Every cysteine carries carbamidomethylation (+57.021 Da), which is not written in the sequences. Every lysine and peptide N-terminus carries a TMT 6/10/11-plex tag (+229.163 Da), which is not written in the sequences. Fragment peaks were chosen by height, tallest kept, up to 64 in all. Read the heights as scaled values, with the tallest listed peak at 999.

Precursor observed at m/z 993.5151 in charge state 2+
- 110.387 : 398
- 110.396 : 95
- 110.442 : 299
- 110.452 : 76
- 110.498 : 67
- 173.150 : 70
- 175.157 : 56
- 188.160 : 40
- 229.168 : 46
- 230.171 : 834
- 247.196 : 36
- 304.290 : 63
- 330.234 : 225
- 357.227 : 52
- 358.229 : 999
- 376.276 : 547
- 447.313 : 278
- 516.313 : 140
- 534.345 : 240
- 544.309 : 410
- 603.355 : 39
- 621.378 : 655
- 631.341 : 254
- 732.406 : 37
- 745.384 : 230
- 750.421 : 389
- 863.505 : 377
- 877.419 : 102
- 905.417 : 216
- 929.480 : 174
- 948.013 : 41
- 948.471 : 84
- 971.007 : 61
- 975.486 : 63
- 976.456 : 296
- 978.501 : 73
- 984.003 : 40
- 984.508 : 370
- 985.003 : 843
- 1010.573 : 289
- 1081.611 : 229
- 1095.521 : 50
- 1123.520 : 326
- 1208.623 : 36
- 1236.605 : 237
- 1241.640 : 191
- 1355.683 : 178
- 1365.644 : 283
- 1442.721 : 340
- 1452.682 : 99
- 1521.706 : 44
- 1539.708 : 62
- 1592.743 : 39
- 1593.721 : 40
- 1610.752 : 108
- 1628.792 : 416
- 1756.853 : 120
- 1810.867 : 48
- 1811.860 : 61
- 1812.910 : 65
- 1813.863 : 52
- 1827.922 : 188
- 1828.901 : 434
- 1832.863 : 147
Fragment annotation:
m/z 376.276: y1 +K
m/z 447.313: y2 +A
m/z 534.345: y3 +S
m/z 621.378: y4 +S
m/z 750.421: y5 +E
m/z 863.505: y6 +L
m/z 1010.573: y7 +F
m/z 1081.611: y8 +A
m/z 1241.640: y9 +C
m/z 1355.683: y10 +N
m/z 1442.721: y11 +S
m/z 1628.792: y12 +W
m/z 358.229: b1 +Q
m/z 544.309: b2 +W
m/z 631.341: b3 +S
m/z 745.384: b4 +N
m/z 905.417: b5 +C
m/z 976.456: b6 +A
m/z 1123.520: b7 +F
m/z 1236.605: b8 +L
m/z 1365.644: b9 +E
m/z 1452.682: b10 +S
m/z 1539.708: b11 +S
m/z 1610.752: b12 +A
m/z 732.406: y5-H2O
m/z 1521.706: b11-H2O
m/z 1592.743: b12-H2O
m/z 1593.721: b12-NH3
m/z 330.234: a1
m/z 516.313: a2
m/z 877.419: a5
m/z 1095.521: a7
m/z 984.508: p-H2O++
m/z 985.003: p-NH3++
m/z 230.171: intact tag
Candidates, best first:
* QWSNCAFLESSAK | 0.99
Explained intensity: 77% | Bonds covered: 12 of 12 | Source protein: Ras-related protein Rap-1b (Rap1b, Q62636) | Species: Rattus norvegicus | Residues whose order the peaks leave open: none

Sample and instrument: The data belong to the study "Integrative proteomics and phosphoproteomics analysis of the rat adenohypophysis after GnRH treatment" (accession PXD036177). The analysed material came from Rattus norvegicus. Experimental condition: material: adenohypophysis; multiplexed conditions: negative control and GnRH (gonadorelin) treated. The protease used was trypsin. Recorded with HCD fragmentation (instrument: Q Exactive HF).